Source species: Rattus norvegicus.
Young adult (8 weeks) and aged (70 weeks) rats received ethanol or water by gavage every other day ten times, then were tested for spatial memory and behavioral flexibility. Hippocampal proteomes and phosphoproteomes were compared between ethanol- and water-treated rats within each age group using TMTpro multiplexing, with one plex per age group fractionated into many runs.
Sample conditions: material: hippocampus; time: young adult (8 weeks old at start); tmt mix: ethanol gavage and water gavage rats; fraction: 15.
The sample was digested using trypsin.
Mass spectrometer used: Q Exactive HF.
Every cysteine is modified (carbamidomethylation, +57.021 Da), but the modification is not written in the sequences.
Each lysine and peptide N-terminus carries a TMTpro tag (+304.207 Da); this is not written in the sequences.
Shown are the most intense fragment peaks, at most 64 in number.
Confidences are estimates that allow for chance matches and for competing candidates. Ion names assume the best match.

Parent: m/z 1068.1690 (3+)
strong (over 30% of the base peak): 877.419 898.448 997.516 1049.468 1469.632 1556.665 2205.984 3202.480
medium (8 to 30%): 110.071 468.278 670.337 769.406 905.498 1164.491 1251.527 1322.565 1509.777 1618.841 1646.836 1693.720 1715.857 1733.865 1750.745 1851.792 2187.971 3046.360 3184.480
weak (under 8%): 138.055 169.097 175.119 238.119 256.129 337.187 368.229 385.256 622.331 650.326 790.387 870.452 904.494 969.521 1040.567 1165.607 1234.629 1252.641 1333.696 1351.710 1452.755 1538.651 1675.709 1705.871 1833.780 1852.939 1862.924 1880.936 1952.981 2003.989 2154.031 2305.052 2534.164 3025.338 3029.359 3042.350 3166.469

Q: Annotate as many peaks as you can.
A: y1 (175.119) | y3 (385.256) | y7 (790.387) | y8 (877.419) | y10 (1049.468) | y11 (1164.491) | y12 (1251.527) | y13 (1322.565) | y14 (1469.632) | y15 (1556.665) | y16 (1693.720) | y17 (1750.745) | y18 (1851.792) | y22 (2205.984) | y23 (2305.052) | b1 (468.278) | b3 (670.337) | b4 (769.406) | b5 (898.448) | b6 (997.516) | b8 (1165.607) | b9 (1252.641) | b10 (1351.710) | b11 (1452.755) | b12 (1509.777) | b13 (1646.836) | b14 (1733.865) | b15 (1880.936) | b18 (2154.031) | y3-17 (368.229) | y15-18 (1538.651) | y16-18 (1675.709) | y18-18 (1833.780) | y22-18 (2187.971) | b9-18 (1234.629) | b10-18 (1333.696) | b14-18 (1715.857) | b15-18 (1862.924) | a5 (870.452) | a6 (969.521) | a13 (1618.841) | a14 (1705.871) | a15 (1852.939) | parent (3202.480) | internal-PA (169.097) | internal-PAS-18 (238.119) | internal-PAS (256.129) | immonium H (110.071)

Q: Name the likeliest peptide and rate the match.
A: YSDVEVPASVTGHSFASDGDSGTCSPLR
Posterior probability: 99%
Close rivals: -